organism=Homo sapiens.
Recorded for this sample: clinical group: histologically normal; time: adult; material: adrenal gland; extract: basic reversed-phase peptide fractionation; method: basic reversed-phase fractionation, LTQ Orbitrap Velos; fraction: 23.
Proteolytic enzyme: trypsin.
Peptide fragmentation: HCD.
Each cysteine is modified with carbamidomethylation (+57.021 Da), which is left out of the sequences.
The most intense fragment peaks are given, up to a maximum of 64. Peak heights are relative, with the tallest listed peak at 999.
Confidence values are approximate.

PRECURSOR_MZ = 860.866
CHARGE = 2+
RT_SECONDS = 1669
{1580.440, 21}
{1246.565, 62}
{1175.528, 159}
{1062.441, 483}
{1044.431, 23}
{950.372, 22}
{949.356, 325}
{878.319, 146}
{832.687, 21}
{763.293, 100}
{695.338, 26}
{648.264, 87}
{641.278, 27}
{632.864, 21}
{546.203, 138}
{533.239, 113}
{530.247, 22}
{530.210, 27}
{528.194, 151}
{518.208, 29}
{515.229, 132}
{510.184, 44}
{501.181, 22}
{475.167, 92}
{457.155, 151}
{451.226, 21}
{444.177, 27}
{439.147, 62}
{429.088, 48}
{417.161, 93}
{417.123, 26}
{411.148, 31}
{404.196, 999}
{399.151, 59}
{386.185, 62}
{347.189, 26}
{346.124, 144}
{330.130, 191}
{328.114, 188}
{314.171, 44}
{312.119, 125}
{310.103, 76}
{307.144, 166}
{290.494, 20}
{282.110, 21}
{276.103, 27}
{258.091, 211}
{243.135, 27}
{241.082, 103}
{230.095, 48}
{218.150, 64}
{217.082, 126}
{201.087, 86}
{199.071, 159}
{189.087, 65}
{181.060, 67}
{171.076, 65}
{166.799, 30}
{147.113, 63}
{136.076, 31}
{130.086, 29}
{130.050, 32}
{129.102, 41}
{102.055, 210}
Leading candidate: ESEEAILADDDEPCK
Estimated probability: 99%
Mods: only the fixed ones; Molecular formula: C69H109N17O32S; Calculated monoisotopic mass: 1719.7145 Da; Intensity explained: 83%; Order taken from the database: E1-S2
Explained peaks: y1 147.113, y2 307.144, y3 404.196, y4 533.239, y5 648.264, y6 763.293, y7 878.319, y8 949.356, y9 1062.441, y10 1175.528, y11 1246.565, b2 217.082, b3 346.124, b4 475.167, b5 546.203, y1-18 129.102, y1-17 130.086, y3-18 386.185, y4-18 515.229, y9-18 1044.431, b2-18 199.071, b3-18 328.114, b4-18 457.155, b5-18 528.194, b6-18 641.278, a1 102.055, a2 189.087, a5 518.208, int EA 201.087, int PC-28 230.095, int PC 258.091, int EEA-18 312.119, int EAI 314.171, int EEA 330.130, int ADDD 417.123, int SEEA 417.161